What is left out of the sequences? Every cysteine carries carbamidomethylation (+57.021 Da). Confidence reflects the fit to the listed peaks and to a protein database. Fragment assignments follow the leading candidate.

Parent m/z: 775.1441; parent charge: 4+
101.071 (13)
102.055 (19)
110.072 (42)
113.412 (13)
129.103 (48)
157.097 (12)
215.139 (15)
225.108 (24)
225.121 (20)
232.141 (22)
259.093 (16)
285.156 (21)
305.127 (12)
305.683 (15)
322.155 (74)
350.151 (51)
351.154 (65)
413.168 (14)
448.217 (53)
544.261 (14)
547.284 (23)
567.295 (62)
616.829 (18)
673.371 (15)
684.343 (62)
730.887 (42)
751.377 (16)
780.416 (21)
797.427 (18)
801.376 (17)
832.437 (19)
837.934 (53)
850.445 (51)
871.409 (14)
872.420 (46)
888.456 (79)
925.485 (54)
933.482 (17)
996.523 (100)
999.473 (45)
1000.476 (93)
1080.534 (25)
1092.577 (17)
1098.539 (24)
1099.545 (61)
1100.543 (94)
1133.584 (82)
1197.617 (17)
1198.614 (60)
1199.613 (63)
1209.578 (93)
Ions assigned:
mz,ion
101.07,immonium Q
102.06,immonium E
110.07,immonium H
129.10,a1
157.10,b1
215.14,int(IT)
232.14,y2
259.09,int(EE)
285.16,b2
448.22,y4
547.28,y5
567.30,y10^2+
616.83,y11^2+
673.37,y12^2+
684.34,y6
730.89,y13^2+
751.38,b6
780.42,y14^2+
797.43,y7
832.44,b7-H2O
837.93,y15^2+
850.45,b7
888.46,y16^2+
925.49,y8
933.48,b8-H2O
996.52,y9
1080.53,b9
1133.58,y10
1198.61,b21-H2O^2+
1209.58,b10
Peptide: (carb)-LQVEHTVTEEITDVDLVHAQIHVSEGR, very likely, 85%
Elemental formula: C132H213N39O47; Precursor mass error: -0.1 ppm; Share of listed intensity explained: 60%; Cleavages seen: 20 of 26; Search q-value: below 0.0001

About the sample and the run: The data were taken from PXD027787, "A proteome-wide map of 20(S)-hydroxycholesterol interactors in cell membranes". The sample was obtained from Mus musculus. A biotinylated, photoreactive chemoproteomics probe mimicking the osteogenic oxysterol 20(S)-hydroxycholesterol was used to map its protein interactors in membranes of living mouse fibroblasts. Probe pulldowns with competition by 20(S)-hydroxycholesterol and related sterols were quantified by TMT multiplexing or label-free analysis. Conditions of this sample: strain: NIH3T3; material: cell lysate; extract: biotinylated 20(S)-hydroxycholesterol probe pulldown. Digestion of the proteins employed trypsin. Peptide fragmentation: HCD.